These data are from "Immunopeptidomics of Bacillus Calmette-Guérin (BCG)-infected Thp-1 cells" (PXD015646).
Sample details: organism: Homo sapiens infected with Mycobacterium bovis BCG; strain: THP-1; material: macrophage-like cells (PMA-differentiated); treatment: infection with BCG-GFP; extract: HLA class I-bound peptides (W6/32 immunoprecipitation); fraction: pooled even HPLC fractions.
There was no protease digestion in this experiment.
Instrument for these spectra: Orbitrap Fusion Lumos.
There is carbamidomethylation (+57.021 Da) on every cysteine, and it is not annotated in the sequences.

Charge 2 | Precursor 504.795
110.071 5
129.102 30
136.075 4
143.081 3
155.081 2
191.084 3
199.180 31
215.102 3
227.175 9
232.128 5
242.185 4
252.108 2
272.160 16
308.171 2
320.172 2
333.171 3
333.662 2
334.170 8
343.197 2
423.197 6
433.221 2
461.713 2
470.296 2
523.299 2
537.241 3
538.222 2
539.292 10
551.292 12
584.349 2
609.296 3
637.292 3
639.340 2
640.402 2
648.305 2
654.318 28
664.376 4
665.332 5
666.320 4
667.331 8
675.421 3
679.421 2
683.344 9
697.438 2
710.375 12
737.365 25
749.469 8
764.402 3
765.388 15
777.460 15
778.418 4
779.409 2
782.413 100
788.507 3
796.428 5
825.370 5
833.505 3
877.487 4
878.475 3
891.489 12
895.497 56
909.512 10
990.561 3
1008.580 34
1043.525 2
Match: ILKDGIHNV
Estimated confidence: very high
PTMs: none
Theoretical neutral mass: 1007.5764 Da
Cleavages seen: 6 of 8
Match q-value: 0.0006
From protein: Prolow-density lipoprotein receptor-related protein 1 (LRP1, Q07954)
Position in protein: 596-604
Residues whose order the peaks leave open: G5-I6, N8-V9
Fragment annotation: y(7) (782.413), y(8) (895.497), precursor (1008.580), a(2) (199.180), y(6) (654.318), y(7)-NH3 (765.388), b(7) (777.460), y(5) (539.292), b(2) (227.175), a(7) (749.469), int. DGIH (423.197), y(2) (232.128), H immonium (110.071), int. LK (242.185), y(8)-H2O (877.487), y(2)-NH3 (215.102), y(7)-H2O (764.402), y(6)-NH3 (637.292), y(8)-NH3 (878.475), b(6) (640.402), int. HN (252.108), b(4) (470.296), int. GIH (308.171)